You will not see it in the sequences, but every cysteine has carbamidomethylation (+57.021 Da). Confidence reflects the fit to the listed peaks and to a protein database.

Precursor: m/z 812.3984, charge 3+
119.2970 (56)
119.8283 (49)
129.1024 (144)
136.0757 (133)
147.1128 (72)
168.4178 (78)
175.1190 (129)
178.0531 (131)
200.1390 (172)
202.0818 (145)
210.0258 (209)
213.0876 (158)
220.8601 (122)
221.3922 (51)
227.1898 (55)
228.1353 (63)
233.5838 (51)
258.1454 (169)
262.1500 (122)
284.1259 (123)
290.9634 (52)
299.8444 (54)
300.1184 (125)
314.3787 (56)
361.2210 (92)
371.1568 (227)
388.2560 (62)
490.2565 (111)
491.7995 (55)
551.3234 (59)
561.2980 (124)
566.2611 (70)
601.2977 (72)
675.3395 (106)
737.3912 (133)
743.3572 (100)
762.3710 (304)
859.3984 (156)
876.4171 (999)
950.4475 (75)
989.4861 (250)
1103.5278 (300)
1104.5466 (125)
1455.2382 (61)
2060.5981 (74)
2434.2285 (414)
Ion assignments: 175.1190 y1 | 262.1500 y2 | 361.2210 y3 | 490.2565 y4 | 561.2980 y5 | 675.3395 y6 | 762.3710 y7 | 876.4171 y8 | 989.4861 y9 | 1103.5278 y10 | 743.3572 y14²⁺ | 601.2977 b7 | 950.4475 b10 | 859.3984 y8-NH3 | 200.1390 internal NI-CO | 202.0818 internal NS | 213.0876 internal PD | 228.1353 internal NI | 258.1454 internal GSL | 300.1184 internal SPD | 371.1568 internal SPDA | 136.0757 Y immonium
Proposed peptide: ATNGSLGYVSPDAVNINSNAEVSR
Confidence: 99%
Modifications: none
Chemical formula: C101H163N31O39
Monoisotopic mass: 2434.1724 Da
Precursor mass error: +0.4 ppm
Share of listed intensity explained: 64%
Cleavages seen: 12 of 23
Measured neutral mass: 2434.173 Da
Stretches of unproven order: A1-G7, Y8-S10, P11-V14

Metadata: For digestion, trypsin was used. The instrument in this experiment was Orbitrap Fusion. Fragments with a clear isotope pattern were recalculated as singly charged ions.